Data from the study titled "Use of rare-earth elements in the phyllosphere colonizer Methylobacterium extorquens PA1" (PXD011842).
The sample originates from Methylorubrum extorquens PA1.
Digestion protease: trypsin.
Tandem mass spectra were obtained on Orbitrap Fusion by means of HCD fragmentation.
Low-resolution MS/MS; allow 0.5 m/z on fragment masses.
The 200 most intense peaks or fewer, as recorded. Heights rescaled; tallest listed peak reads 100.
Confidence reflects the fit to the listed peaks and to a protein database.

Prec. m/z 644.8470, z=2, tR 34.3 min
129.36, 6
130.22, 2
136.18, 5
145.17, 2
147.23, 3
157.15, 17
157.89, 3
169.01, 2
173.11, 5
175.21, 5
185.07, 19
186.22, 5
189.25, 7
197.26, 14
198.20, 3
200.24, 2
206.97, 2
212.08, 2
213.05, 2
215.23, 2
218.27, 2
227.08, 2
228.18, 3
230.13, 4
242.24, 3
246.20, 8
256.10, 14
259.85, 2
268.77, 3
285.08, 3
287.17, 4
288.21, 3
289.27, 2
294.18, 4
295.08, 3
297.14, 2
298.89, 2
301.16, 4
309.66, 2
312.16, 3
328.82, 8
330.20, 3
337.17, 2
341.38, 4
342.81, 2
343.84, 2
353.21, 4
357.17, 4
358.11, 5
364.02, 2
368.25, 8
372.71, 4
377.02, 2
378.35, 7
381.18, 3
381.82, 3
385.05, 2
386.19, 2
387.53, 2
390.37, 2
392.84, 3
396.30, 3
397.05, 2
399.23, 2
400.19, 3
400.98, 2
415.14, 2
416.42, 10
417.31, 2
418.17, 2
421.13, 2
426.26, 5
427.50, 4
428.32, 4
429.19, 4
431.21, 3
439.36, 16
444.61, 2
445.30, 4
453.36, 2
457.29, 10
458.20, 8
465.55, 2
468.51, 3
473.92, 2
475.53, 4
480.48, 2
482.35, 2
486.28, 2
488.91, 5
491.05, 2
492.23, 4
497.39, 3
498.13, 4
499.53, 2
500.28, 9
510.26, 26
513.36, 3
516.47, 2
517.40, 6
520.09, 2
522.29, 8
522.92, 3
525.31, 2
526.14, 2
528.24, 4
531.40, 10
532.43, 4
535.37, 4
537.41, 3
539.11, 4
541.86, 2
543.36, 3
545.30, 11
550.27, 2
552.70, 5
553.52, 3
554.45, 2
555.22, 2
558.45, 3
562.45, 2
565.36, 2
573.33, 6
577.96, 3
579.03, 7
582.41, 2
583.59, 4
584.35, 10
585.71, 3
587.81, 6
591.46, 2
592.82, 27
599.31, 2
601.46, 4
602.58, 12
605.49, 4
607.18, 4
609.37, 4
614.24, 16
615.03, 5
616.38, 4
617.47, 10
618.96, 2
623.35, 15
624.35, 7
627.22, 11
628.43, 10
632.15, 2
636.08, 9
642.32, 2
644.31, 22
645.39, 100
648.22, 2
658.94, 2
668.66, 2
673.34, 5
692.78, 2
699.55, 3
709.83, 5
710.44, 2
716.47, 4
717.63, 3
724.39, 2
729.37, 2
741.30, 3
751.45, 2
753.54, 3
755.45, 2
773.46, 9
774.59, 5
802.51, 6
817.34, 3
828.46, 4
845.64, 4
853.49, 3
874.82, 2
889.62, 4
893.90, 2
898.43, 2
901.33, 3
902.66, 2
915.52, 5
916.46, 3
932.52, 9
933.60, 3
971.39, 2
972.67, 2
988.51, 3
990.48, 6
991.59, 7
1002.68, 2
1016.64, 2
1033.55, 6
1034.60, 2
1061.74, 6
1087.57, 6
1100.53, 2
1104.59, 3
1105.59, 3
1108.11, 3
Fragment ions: y1 175.21, y2 246.20, y4 416.42, y5 545.30, y6 716.47, y8 932.52, y9 1033.55, y10 1104.59, b2 185.07, b3 256.10, b4 357.17, b6 573.33, y4-NH3 399.23, y7-NH3 828.46, y8-NH3 915.52, y10-NH3 1087.57, b5-H2O 426.26, a2 157.15, parent-H2O^2 636.08, y4 13C 417.31, y8-NH3 13C 916.46, y8 13C 933.60, y9 13C 1034.60, y10 13C 1105.59
Putative peptide: ALATSEK[Carbamyl]EGLAR, very likely
Chemical formula: C53H93N17O20
Theoretical neutral mass: 1287.6783 Da
Order not fixed by the main ion series: A1-L2, S5-E6, G9-L10